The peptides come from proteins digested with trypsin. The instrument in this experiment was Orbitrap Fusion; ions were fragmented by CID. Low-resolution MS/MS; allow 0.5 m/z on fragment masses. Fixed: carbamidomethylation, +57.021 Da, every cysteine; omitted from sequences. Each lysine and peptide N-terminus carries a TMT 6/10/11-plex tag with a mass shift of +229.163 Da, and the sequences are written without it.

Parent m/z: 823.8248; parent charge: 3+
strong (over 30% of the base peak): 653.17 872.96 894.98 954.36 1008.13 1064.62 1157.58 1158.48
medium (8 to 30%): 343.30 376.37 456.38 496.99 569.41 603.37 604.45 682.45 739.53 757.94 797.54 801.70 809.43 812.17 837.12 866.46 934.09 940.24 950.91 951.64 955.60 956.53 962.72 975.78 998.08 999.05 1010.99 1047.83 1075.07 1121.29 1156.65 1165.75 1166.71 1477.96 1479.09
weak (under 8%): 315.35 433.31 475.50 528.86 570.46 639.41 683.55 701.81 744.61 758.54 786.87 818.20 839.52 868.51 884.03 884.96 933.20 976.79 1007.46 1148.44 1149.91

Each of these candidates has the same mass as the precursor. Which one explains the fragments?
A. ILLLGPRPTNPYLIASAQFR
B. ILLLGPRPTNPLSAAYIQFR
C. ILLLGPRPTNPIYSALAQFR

B
Matched b and y ions: 18 for A, 25 for B and 20 for C.

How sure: 99%
Marked peaks: 872.96 [b15++]; 894.98 [y16++]; 653.17 [b10++]; 954.36 [b16++]; 569.41 [b3+]; 739.53 [b5+ or y13++]; 496.99 [b7++]; 1165.75 [y10+]; 456.38 [b2+]; 1075.07 [b18++]; 343.30 [b1+]; 866.46 [y15++]; 1010.99 [b17++]; 1477.96 [y13+]; 1479.09 [y13+ isotope]; 950.91 [y17++]; 1166.71 [y10+ isotope]; 801.70 [b13++]; 837.12 [b14++]; 757.94 [b12++]; 975.78 [b7-NH3+]; 797.54 [y6+]; 1007.46 [y18++]; 868.51 [y7+]; 570.46 [b3+ isotope]; 1148.44 [b19++]; 976.79 [b7-NH3+ isotope]; 701.81 [b11++]; 315.35 [a1+]; 433.31 [y3-NH3+]